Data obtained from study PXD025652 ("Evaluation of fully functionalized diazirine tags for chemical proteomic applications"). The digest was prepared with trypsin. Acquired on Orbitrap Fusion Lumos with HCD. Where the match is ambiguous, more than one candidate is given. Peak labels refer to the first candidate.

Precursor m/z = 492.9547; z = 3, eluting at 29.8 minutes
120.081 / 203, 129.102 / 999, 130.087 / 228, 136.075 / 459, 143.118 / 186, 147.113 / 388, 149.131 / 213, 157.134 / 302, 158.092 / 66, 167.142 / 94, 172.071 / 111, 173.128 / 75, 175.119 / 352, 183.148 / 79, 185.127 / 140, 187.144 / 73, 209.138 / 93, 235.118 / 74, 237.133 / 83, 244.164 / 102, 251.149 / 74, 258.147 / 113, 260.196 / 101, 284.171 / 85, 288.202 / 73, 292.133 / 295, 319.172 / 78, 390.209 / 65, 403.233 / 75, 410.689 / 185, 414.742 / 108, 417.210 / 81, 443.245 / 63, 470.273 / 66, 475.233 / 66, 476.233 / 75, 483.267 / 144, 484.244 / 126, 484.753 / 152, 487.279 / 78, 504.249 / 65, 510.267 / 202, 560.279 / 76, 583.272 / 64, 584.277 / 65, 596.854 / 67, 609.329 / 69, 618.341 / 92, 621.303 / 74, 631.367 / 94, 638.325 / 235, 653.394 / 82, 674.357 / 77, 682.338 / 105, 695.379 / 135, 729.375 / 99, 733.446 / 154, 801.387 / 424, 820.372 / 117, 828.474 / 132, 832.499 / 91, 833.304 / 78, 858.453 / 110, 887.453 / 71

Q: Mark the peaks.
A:
129.102  y1-H2O
130.087  y1-NH3
147.113  y1
172.071  b2
260.196  y2
414.742  y7^2
483.267  y8^2
487.279  precursor-NH3^3
596.854  y10^2
609.329  b11^2
618.341  y5
631.367  b6-H2O
653.394  y11^2
828.474  y7

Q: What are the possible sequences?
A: GNIVKHPLTQELK (confident, 99%)

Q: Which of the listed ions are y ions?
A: y1, y2, y5, y7, y8, y10 and y11.